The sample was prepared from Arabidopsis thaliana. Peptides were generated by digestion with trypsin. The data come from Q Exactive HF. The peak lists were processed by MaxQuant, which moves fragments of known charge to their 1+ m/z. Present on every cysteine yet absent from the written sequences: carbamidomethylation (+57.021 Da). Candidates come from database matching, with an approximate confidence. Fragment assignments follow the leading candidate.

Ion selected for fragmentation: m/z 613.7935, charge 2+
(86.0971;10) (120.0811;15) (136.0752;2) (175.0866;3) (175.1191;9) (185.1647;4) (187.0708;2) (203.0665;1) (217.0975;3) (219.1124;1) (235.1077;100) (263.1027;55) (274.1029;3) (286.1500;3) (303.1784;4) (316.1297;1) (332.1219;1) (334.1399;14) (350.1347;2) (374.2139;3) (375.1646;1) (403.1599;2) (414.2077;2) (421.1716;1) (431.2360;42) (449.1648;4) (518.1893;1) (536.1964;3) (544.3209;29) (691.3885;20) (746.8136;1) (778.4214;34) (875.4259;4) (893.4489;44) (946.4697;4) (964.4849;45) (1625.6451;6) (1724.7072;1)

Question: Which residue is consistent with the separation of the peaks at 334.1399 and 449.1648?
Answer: Spacing 115.0249 -> aspartate (D), residue mass 115.0269.

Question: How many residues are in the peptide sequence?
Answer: 11 residues in total.

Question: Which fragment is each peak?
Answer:
mz,ion
86.0971,Imm-L/I
120.0811,Imm-F
175.1191,y1
187.0708,int. AD
203.0665,int. DS
219.1124,int. FA
235.1077,a2
263.1027,b2
274.1029,int. ADS
286.1500,y2-NH3
303.1784,y2
316.1297,b3-H2O
332.1219,int. DSF-H2O
334.1399,b3
350.1347,int. DSF
374.2139,y3
414.2077,y4-NH3
421.1716,a4
431.2360,y4
449.1648,b4
518.1893,b5-H2O
536.1964,b5
544.3209,y5
691.3885,y6
778.4214,y7
893.4489,y8
946.4697,y9-H2O
964.4849,y9

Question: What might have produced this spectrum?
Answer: DFADSFLGAQR (confidence 99%)

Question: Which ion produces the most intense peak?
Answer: The ion at m/z 235.1077 is a2, corresponding to the first 2 residues (DF), charge 1+, minus CO.